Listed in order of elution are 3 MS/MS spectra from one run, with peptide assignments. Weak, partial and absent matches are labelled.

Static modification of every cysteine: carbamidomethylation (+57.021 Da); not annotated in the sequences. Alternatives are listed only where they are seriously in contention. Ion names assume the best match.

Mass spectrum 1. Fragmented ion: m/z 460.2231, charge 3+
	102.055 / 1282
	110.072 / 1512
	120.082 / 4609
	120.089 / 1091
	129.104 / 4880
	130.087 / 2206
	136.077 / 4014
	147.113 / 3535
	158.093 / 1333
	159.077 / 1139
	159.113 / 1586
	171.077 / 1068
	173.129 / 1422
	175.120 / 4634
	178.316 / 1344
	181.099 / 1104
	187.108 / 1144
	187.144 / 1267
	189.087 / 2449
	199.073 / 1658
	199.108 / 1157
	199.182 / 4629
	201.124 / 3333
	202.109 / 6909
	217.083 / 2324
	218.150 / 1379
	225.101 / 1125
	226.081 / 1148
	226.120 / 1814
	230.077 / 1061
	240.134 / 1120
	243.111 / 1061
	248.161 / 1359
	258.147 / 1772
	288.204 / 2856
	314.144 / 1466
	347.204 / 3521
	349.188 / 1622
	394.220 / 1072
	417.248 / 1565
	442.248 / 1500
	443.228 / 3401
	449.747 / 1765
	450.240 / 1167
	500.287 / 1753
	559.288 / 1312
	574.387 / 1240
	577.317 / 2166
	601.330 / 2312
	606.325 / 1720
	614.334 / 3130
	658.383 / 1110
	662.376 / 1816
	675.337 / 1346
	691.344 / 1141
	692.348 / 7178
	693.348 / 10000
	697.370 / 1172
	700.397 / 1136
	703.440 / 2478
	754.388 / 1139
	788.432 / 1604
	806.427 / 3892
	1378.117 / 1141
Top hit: unidentified

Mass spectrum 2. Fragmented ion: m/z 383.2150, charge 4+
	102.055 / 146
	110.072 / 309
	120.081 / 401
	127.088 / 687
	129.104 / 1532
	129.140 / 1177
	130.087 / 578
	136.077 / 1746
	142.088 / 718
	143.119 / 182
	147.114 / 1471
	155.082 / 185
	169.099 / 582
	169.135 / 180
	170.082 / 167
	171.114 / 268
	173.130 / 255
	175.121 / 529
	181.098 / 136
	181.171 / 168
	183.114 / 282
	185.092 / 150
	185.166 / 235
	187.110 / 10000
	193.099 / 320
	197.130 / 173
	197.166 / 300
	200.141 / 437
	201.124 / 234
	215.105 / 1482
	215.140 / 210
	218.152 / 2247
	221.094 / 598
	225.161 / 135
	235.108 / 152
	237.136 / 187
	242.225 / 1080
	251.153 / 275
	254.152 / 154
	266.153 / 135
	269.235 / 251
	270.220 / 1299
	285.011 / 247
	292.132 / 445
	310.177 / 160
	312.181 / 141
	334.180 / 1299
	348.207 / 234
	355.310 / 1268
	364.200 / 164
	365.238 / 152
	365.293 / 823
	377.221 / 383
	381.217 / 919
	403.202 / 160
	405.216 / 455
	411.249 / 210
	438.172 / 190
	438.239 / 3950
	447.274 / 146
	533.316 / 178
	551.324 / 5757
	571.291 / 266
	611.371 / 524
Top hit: none found

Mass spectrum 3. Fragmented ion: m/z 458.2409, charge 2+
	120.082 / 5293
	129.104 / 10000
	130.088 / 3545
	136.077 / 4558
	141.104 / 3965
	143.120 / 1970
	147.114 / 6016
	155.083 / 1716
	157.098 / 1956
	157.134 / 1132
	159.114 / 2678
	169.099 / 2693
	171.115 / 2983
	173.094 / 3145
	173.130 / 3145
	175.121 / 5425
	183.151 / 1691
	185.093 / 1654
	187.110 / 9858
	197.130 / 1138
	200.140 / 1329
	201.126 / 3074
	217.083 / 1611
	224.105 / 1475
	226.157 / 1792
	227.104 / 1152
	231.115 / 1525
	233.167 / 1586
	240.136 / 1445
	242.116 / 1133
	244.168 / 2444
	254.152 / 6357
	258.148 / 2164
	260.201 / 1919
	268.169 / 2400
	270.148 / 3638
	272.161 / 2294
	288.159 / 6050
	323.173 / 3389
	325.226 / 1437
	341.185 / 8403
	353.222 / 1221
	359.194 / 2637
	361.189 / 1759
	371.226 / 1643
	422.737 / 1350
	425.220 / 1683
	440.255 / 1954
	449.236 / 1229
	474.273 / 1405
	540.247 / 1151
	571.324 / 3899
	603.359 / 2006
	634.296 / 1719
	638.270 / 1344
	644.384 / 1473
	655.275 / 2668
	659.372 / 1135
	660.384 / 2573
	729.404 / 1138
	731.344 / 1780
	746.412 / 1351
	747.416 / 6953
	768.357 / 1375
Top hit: no confident match

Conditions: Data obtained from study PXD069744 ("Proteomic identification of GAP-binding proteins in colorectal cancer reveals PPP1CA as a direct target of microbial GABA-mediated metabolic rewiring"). Sample species: Homo sapiens. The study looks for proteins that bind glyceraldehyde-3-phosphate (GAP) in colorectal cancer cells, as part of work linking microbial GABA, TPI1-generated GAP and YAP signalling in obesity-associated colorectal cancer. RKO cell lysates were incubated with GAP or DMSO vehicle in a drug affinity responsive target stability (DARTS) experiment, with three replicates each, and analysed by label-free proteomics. Sample details: strain: RKO; material: cell lysate; health: colorectal cancer; treatment: vehicle (DMSO). Digestion protease: trypsin. Spectra were recorded on Orbitrap Fusion Lumos using HCD fragmentation.